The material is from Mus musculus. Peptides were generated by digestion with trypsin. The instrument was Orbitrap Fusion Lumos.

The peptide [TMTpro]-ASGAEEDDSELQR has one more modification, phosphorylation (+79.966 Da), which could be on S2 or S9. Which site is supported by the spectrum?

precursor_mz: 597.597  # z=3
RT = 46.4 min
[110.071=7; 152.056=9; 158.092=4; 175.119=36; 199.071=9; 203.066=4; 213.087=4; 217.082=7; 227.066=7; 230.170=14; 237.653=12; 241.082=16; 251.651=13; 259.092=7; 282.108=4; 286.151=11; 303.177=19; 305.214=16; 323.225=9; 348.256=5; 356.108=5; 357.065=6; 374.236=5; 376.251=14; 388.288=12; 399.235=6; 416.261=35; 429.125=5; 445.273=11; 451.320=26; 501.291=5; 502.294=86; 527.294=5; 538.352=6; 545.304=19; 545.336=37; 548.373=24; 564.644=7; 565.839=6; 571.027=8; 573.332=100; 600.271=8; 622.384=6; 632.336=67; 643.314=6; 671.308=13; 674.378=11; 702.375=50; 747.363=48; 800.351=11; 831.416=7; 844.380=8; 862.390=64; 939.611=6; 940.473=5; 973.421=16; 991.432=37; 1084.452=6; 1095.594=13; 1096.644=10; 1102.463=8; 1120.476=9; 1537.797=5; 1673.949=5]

ion(s): y5 at 632.336, y6 at 747.363 and y7 at 862.390 | fits: S2 | does not fit: S9. The residue carrying it is S2: [TMTpro]-AS[Phospho]GAEEDDSELQR.

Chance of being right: 99%
Fragment annotation:
- b4-H3PO4, 573.332
- b3-H3PO4, 502.294
- y5, 632.336
- y7, 862.390
- b5-H3PO4, 702.375
- y6, 747.363
- y8, 991.432
- y1, 175.119
- y3, 416.261
- y4, 545.304
- y2, 303.177
- intact tag, 305.214
- EE-H2O internal, 241.082
- y8-H2O, 973.421
- b1, 376.251
- b4, 671.308
- b5, 800.351
- b2-H3PO4, 445.273
- y2-NH3, 286.151
- y9, 1120.476
- SE-H2O internal, 199.071
- y9-H2O, 1102.463
- b3, 600.271
- y7-H2O, 844.380
- EE internal, 259.092
- b6-H3PO4, 831.416
- SE internal, 217.082
- y3-NH3, 399.235
- a4, 643.314
- a1, 348.256
- y4-H2O, 527.294
- y1-NH3, 158.092
- DS internal, 203.066